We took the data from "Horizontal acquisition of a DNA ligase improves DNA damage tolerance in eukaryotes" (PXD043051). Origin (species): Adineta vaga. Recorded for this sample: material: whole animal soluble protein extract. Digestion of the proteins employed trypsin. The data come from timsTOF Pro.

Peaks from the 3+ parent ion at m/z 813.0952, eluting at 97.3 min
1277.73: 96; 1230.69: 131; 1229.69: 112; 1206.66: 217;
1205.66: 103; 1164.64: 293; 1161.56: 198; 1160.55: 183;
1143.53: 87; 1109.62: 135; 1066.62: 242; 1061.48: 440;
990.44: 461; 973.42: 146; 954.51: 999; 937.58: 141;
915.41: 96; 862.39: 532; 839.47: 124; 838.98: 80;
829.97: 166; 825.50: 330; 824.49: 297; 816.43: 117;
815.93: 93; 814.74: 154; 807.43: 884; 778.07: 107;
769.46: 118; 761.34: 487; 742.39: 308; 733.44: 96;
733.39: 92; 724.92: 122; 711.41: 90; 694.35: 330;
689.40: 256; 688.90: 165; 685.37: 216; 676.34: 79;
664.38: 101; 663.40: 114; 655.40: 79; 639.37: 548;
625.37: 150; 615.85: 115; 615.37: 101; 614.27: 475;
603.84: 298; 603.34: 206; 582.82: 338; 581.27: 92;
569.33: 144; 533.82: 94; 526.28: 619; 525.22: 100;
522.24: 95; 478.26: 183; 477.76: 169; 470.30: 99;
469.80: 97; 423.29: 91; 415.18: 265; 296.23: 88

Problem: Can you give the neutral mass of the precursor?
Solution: Neutral mass = 3 × (m/z − 1.00728) = 2436.264 Da.

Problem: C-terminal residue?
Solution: Q (glutamine).

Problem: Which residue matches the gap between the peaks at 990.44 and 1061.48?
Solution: Gap 71.04: alanine (A), residue mass 71.04.

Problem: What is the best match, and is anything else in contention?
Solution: {"VHGDATLIFPLLVAQTFAQHMQ": "high"}

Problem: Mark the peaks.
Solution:
415.18: y3
614.27: y5
761.34: y6
862.39: y7
990.44: y8
1061.48: y9
1160.55: y10
742.39: y13 2+
815.93: y14 2+
581.27: b6
694.35: b7
807.43: b8
954.51: b9
477.76: b9 2+
526.28: b10 2+
1164.64: b11
582.82: b11 2+
1277.73: b12
639.37: b12 2+
688.90: b13 2+
838.98: b16 2+
525.22: y4-H2O
973.42: y8-NH3
522.24: y9-H2O 2+
1143.53: y10-NH3
733.39: y13-H2O 2+
676.34: b7-H2O
829.97: b16-H2O 2+
423.29: internal PLLV
478.26: b9 2+ isotope
689.40: b13 2+ isotope
816.43: y14 2+ isotope
1161.56: y10 isotope

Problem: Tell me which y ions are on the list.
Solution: y3, y5, y6, y7, y8, y9, y10, y13 and y14.